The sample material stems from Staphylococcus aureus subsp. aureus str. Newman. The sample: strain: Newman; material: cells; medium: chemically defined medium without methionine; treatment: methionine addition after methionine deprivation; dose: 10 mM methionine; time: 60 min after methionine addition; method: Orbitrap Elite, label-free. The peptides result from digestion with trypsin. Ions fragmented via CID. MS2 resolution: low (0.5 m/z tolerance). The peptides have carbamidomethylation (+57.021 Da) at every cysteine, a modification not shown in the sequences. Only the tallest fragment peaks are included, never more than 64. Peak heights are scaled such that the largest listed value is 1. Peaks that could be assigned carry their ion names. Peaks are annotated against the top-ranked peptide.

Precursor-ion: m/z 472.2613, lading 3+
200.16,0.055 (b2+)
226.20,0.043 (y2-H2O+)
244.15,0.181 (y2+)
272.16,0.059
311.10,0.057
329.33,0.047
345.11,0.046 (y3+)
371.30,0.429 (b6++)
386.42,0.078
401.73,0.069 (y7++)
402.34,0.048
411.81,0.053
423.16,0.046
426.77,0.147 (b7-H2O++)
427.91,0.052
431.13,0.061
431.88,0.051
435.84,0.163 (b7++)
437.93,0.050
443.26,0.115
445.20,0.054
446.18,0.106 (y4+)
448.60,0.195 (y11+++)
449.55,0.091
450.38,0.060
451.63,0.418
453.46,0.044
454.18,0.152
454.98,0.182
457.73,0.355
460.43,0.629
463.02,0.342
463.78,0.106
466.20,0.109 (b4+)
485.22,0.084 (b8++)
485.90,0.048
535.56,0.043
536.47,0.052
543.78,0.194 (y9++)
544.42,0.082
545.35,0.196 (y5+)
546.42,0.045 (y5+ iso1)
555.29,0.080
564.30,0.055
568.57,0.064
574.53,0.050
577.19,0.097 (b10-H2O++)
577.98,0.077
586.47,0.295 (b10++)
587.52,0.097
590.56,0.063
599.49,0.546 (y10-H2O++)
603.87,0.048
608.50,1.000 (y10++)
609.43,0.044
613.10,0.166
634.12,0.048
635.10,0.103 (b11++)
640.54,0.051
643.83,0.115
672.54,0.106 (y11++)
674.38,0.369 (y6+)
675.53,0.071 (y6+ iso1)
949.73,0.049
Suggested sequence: AKEHFKEVTTPK [0.99]
Chemical formula: C64H103N17O19
Calculated monoisotopic mass: 1413.7616 Da
Backbone bonds with an ion: 11 of 11
Species: Staphylococcus aureus
Precursor neutral mass: 1413.762 Da
Order not fixed by the main ion series: none